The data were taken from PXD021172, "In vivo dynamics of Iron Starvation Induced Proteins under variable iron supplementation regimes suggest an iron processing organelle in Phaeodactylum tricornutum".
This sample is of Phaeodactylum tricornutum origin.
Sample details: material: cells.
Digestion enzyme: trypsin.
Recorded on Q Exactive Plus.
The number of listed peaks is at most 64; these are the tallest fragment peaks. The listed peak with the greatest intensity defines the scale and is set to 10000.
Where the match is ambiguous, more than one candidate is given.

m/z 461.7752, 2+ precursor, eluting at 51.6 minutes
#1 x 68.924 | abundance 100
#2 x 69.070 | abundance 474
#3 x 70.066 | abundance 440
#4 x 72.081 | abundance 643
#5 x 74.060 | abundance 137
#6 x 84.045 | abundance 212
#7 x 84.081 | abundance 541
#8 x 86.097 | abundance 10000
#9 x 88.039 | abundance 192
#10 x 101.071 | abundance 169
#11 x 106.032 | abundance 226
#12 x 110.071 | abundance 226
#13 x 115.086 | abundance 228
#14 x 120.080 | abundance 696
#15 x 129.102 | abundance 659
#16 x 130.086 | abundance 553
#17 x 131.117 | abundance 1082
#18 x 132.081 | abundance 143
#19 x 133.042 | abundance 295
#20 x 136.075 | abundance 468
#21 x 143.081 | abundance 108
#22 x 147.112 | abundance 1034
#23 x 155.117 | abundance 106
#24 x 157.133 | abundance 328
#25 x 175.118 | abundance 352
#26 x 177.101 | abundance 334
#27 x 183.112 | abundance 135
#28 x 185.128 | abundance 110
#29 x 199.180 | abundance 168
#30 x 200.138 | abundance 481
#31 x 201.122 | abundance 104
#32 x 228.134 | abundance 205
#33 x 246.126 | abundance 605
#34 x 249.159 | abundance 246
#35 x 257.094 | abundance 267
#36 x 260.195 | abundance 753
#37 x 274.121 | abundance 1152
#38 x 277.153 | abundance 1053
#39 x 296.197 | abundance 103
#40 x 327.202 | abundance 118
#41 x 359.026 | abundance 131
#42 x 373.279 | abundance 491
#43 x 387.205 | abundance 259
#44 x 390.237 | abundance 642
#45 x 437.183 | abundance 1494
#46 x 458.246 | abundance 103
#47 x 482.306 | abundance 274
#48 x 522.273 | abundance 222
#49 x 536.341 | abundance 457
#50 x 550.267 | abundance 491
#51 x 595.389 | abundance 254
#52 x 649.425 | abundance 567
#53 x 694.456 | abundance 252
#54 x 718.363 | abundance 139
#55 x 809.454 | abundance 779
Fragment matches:
147.11 y1 +K
260.20 y2 +I
373.28 y3 +L
536.34 y4 +Y
649.43 y5 +L
809.45 y6 +C[+57.0215]
274.12 b2 +IC[+57.0215]
387.21 b3 +L
550.27 b4 +Y
129.10 y1-H2O
130.09 y1-NH3
246.13 a2
522.27 a4
249.16 internal LY-CO
277.15 internal LY
390.24 internal LYL
437.18 internal C[+57.0215]LY
84.08 imm K-NH3
86.10 imm L/I
133.04 imm C(cam)
136.08 imm Y
Best match: IC[+57.0215]LYLIK - very high
PTMs: carbamidomethylation on C2
Precursor error: +0.1 ppm
Explained intensity: 72%
Bonds covered: 6 of 6
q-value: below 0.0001
Source protein: RPN1 N-terminal domain-containing protein (PTTT1_LOCUS24838, A0A8J9T446)
Residues: 246-252
Protein's organism: Phaeodactylum tricornutum
Measured neutral mass: 921.536 Da
Order taken from the database: none